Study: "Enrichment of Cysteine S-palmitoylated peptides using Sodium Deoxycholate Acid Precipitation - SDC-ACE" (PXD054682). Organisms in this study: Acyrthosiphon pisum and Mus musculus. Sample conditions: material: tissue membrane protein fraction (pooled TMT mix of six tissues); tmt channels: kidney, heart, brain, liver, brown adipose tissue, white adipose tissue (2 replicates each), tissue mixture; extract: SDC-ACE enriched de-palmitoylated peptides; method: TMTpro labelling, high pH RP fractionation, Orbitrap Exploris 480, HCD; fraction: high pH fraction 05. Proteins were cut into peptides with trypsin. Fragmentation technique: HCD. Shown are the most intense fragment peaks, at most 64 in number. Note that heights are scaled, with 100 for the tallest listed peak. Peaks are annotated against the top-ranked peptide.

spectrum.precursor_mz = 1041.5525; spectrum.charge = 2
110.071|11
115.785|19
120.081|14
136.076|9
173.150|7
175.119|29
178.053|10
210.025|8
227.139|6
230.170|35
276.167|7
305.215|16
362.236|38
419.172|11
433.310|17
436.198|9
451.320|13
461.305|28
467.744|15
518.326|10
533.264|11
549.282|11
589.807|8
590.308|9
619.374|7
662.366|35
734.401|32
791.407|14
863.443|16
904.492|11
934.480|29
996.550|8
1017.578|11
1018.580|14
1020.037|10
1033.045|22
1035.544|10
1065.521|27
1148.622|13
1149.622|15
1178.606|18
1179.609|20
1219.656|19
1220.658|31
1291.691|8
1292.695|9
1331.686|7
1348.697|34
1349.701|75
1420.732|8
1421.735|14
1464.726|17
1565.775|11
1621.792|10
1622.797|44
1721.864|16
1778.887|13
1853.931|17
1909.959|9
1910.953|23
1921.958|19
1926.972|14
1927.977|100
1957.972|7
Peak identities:
- y(1), 175.119
- y(2), 276.167
- y(3), 436.198
- y(4), 549.282
- y(5), 662.366
- y(6), 791.407
- y(7), 904.492
- y(8), 1017.578
- y(9), 1148.622
- y(10), 1219.656
- y(11), 1348.697
- y(14), 1621.792
- b(1), 362.236
- b(2), 461.305
- b(3), 518.326
- b(4), 619.374
- b(5), 734.401
- b(6), 863.443
- b(7), 934.480
- b(8), 1065.521
- b(9), 1178.606
- b(10), 1291.691
- b(11), 1420.732
- y(3)-NH3, 419.172
- a(2), 433.310
- parent-NH3++, 1033.045
- intact tag, 305.215
- y(8) isotope, 1018.580
- y(9) isotope, 1149.622
- b(9) isotope, 1179.609
- b(10) isotope, 1292.695
Candidate: (+304.21)-GVGTDEAMLIEILC(+57.02)TR (secure)
Chemical formula: C82[13C]7H153N21[15N]2O29S2 | Monoisotopic mass: 2081.0822 Da | Precursor error: +4.0 ppm | Matched intensity: 47% | Bond coverage: 15 of 15 | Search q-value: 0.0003 | Source protein: Annexin A13 (Anxa13, Q99JG3) | Position in protein: 102-117 | Taxon: Mus musculus | Residues whose order the peaks leave open: none